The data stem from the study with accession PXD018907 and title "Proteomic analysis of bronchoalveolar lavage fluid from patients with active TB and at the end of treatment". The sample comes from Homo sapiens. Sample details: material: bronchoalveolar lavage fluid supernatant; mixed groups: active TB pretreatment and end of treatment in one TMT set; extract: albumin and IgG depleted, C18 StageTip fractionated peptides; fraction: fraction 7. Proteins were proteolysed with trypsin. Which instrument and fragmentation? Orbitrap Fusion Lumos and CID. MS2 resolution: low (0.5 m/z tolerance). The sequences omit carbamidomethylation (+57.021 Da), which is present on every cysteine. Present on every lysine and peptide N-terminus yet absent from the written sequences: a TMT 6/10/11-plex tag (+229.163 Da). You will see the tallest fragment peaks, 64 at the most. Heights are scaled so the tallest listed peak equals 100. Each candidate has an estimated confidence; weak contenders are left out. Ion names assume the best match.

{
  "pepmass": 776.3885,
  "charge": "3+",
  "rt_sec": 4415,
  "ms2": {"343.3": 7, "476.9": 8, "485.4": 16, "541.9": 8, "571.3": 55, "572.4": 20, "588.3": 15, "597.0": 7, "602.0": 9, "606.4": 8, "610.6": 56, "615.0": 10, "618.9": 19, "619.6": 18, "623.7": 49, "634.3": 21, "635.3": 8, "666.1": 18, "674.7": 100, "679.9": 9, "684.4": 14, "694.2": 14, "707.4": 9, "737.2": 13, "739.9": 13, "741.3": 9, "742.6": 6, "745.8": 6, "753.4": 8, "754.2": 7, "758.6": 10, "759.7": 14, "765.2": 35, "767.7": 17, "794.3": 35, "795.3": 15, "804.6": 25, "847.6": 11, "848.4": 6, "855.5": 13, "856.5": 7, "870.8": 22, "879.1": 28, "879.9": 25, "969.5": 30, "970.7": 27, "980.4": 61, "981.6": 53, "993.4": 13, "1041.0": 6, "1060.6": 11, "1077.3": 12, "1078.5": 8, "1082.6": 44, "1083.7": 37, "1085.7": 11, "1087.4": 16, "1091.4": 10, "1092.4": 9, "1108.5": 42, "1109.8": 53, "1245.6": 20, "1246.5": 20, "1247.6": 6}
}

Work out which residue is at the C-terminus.
R, that is, arginine.

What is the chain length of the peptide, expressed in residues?
It has 18 residues.

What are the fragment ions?
343.3 b1; 541.9 b8 2+; 571.3 b3; 572.4 b3 M+1; 610.6 b9 2+; 623.7 y10 2+; 634.3 y6; 635.3 y6 M+1; 674.7 b10 2+; 679.9 y11 2+; 684.4 b4; 741.3 b5; 758.6 b11-H2O 2+; 767.7 b11 2+; 794.3 y7; 795.3 y7 M+1; 847.6 b12 2+; 855.5 b6; 856.5 b6 M+1; 879.1 y15 2+; 969.5 b7; 980.4 y8; 1077.3 b17 2+; 1082.6 b8; 1083.7 b8 M+1; 1091.4 y9-NH3; 1092.4 y9-NH3 M+1; 1108.5 y9; 1245.6 y10

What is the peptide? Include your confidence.
ILDLGNNIHQWCGSNSNR (confidence 0.99)